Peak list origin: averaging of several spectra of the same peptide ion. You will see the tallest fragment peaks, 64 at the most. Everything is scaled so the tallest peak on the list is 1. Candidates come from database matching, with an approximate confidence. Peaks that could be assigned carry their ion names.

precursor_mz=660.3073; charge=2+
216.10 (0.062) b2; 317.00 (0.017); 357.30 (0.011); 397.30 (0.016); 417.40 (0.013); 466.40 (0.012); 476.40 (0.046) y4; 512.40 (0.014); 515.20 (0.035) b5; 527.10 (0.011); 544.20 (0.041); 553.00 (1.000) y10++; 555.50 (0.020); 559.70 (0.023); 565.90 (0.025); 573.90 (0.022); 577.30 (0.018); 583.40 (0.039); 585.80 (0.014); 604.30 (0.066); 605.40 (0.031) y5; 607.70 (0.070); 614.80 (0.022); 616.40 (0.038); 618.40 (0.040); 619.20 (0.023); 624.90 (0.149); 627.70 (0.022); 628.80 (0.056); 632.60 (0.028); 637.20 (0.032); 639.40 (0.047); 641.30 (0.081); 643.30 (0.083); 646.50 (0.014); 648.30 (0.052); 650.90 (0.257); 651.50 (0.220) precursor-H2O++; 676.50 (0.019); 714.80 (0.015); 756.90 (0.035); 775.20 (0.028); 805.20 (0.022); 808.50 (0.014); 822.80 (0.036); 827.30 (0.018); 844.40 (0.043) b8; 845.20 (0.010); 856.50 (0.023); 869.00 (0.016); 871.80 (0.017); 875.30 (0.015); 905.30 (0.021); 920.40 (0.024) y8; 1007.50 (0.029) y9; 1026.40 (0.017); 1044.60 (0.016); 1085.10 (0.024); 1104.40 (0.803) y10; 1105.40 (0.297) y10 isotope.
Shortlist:
  SQPSDEAESITR [high]
PTMs: none; Elemental formula: C52H86N16O24; Share of listed intensity explained: 60%; Cleavages seen: 6 of 11; Stretches of unproven order: S1-Q2, E6-A7, S9-R12

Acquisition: Sample organism: Schizosaccharomyces pombe. Fragmentation technique: CID. Low-resolution MS/MS; allow 0.5 m/z on fragment masses.